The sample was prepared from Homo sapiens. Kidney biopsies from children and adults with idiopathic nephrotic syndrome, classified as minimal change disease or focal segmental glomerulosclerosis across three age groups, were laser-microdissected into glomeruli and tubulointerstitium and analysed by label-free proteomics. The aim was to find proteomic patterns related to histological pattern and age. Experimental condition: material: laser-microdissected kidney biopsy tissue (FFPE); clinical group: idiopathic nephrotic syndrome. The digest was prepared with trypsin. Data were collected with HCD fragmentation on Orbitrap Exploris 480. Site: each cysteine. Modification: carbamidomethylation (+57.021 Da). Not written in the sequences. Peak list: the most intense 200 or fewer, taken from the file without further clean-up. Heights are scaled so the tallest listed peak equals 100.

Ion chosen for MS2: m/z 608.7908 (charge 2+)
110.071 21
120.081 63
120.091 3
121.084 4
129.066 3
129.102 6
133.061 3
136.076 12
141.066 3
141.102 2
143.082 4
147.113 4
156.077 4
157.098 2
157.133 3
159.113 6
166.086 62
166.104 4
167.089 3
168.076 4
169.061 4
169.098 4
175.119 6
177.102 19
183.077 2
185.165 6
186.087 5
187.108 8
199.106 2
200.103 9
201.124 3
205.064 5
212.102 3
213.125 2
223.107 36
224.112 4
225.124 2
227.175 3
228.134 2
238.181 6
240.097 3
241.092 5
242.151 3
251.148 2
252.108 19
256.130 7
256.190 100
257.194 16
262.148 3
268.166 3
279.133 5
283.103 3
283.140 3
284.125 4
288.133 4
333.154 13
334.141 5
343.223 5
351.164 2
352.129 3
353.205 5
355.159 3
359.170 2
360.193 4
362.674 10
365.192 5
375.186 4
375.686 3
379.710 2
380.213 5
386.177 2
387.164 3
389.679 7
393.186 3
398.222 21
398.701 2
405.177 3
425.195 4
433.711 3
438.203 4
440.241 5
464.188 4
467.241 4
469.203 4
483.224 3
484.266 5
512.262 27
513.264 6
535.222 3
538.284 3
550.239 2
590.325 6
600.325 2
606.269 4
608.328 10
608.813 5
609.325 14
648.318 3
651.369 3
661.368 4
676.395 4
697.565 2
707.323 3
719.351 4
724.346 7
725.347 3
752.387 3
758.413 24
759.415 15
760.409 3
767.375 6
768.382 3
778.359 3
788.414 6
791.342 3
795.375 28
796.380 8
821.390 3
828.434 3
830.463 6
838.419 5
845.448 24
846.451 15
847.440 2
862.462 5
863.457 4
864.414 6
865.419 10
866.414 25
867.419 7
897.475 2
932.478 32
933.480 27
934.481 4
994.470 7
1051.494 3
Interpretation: FLHNPDAAQGF - 99%
Modified residues: none; Formula: C56H77N15O16; Error: -0.2 ppm; Protein: Methanethiol oxidase (SELENBP1, Q13228); Location: 255-265; Organism: Homo sapiens; Measured neutral mass: 1215.567 Da
Ions assigned: 120.081 [immonium F] | 166.086 [y1] | 223.107 [y2] | 795.375 [b7] | 512.262 [b4] | 866.414 [b8] | 398.222 [b3] | 110.071 [immonium H] | 333.154 [y3-H2O] | 362.674 [b6++] | 796.380 [b7 isotope] | 867.419 [b8 isotope] | 724.346 [b6] | 389.679 [b7-NH3++] | 994.470 [b9] | 513.264 [b4 isotope] | 365.192 [internal LHN] | 838.419 [a8] | 334.141 [y3-NH3] | 484.266 [a4] | 121.084 [immonium F isotope] | 284.125 [internal PDA] | 224.112 [y2 isotope] | 464.188 [internal HNPD] | 425.195 [b8-NH3++] | 778.359 [b7-NH3] | 707.323 [b6-NH3] | 405.177 [y4-NH3] | 1051.494 [b10] | 433.711 [b8++] | 725.347 [b6 isotope] | 355.159 [internal PDAA] | 167.089 [y1 isotope] | 351.164 [y3]